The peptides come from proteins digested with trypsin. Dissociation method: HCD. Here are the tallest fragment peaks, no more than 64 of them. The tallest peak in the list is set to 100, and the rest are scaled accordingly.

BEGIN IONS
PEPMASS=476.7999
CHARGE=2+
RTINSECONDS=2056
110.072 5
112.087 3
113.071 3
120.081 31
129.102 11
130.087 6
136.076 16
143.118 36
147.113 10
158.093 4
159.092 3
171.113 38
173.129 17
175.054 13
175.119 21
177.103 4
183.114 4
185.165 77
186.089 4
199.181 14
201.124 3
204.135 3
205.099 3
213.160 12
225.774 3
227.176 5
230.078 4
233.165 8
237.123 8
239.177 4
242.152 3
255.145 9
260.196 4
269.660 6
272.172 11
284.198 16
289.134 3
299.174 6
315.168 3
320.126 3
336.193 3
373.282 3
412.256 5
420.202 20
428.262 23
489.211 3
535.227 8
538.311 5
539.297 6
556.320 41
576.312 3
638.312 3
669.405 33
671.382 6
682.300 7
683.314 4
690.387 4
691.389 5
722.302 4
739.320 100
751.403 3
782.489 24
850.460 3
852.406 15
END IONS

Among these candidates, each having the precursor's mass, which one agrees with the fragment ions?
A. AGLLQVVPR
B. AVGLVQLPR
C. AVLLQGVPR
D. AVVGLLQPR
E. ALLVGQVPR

The answer is C. b and y ions matched: 3 for A, 4 for B, 8 for C, 4 for D and 3 for E.

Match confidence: very strong, 99%
Fragment assignments: 112.087 -> imm(R-NH3); 143.118 -> a2; 158.093 -> y1-NH3; 171.113 -> b2; 175.119 -> y1; 255.145 -> y2-NH3; 272.172 -> y2; 284.198 -> b3; 299.174 -> int LQG; 412.256 -> int LLQG; 428.262 -> y4; 539.297 -> y5-NH3; 556.320 -> y5; 669.405 -> y6; 782.489 -> y7
Looks chimeric with: VIGFDNMR (2+), giving 213.160 -> b2; 420.202 -> y3; 535.227 -> y4; 682.300 -> y5; 739.320 -> y6; 852.406 -> y7